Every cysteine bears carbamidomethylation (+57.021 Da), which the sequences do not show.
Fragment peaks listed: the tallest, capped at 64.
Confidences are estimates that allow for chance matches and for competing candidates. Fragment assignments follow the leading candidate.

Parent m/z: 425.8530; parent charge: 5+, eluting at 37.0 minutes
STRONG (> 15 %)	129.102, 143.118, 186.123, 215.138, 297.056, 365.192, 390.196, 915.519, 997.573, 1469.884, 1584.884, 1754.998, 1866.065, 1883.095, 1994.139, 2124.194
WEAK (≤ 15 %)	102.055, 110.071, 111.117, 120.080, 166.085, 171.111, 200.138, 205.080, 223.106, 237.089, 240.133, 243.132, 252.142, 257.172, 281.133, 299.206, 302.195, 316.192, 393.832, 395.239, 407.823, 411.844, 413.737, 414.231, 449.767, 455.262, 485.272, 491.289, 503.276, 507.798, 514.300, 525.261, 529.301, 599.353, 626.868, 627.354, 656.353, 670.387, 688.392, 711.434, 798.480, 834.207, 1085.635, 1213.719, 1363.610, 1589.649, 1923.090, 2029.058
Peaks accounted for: Imm-E at 102.055 | int. GL-CO at 143.118 | int. GL at 171.111 | int. KG at 186.123 | int. AK at 200.138 | y2 at 205.080 | a2 at 215.138 | b2 at 243.132 | y5++ at 252.142 | int. KGL at 299.206 | y6++ at 316.192 | y4 at 390.196 | int. KGLD at 414.231 | y5-H2O at 485.272 | y5 at 503.276 | y11++ at 507.798 | b6 at 656.353 | y7-H2O at 670.387 | y7 at 688.392 | y10 at 915.519 | y12 at 1085.635 | y13 at 1213.719 | y16 at 1469.884 | y17 at 1584.884 | y19 at 1754.998 | y20-NH3 at 1866.065 | y20 at 1883.095 | y21-H2O at 1994.139
Sequence: LEKGLDGAKKAVGGLGKLGKDA
Posterior probability: 99%
Mods: none
Calculated monoisotopic mass: 2124.2267 Da
Precursor error: +0.9 ppm
Matched intensity: 52%
From protein: Dermcidin (DCD, P81605)
Residues: 66-87
Species: Homo sapiens
Neutral mass: 2124.229 Da

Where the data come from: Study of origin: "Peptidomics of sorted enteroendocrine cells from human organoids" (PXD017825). Species: Homo sapiens. FACS-sorted cells collected in 6 M guanidine HCl, freeze-thawed, 80% acetonitrile precipitation, aqueous phase SPE, reduction and alkylation; nano LC-MS/MS on Q Exactive Plus, data-dependent acquisition, PEAKS search. Experimental condition: strain: hGLU-Venus ileal organoid line; material: FACS-sorted cells from ileal organoids; genotype: Venus knock-in at proglucagon locus; extract: peptide extract (acetonitrile precipitation, SPE, reduced and alkylated). Enzyme: none (no digestion step).